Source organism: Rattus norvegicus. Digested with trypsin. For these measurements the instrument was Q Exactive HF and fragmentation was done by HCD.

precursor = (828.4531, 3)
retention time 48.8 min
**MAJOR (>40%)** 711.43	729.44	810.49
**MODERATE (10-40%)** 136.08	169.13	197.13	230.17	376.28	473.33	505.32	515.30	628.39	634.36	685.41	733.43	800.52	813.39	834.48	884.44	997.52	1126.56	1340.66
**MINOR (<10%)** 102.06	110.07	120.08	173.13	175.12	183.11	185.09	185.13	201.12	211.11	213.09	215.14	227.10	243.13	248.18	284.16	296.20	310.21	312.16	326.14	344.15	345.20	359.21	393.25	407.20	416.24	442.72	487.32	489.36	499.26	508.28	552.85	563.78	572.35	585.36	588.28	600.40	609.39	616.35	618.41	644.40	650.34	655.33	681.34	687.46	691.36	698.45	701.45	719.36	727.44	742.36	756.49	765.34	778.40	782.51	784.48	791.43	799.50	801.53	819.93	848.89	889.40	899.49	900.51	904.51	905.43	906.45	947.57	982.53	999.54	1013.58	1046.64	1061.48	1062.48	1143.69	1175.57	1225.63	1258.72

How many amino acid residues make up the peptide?
Length: 17 residues.

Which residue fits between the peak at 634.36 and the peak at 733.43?
That is a gap of 99.07, so it matches valine (V) (residue mass 99.07).

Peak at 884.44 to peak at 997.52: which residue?
The two peaks differ by 113.08; this matches leucine or isoleucine (L/I), residue mass 113.08.

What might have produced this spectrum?
(tmt)-EQYYAIEVDPVLTVEEK(tmt)
Match probability: 99%
Lower-ranked matches: none

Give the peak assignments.
515.30 = y7-17^2, 634.36 = y3, 376.28 = y1, 884.44 = b5, 834.48 = y5, 1340.66 = b9, 230.17 = tag ion, 136.08 = imm(Y), 997.52 = b6, 505.32 = y2, 733.43 = y4, 1126.56 = b7, 813.39 = b4, 947.57 = y6, 1143.69 = y8, 650.34 = b3, 1225.63 = b8, 312.16 = int(VDP), 326.14 = int(EVD-18), 344.15 = int(EVD), 102.06 = imm(E), 310.21 = int(PVL), 1258.72 = y9, 616.35 = y3-18, 572.35 = y8^2, 359.21 = b1, 1046.64 = y7

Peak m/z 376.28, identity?
You are looking at y1 at m/z 376.28, which corresponds to the last residue (K), charge 1+.

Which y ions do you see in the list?
y1, y2, y3, y4, y5, y6, y7, y8 and y9.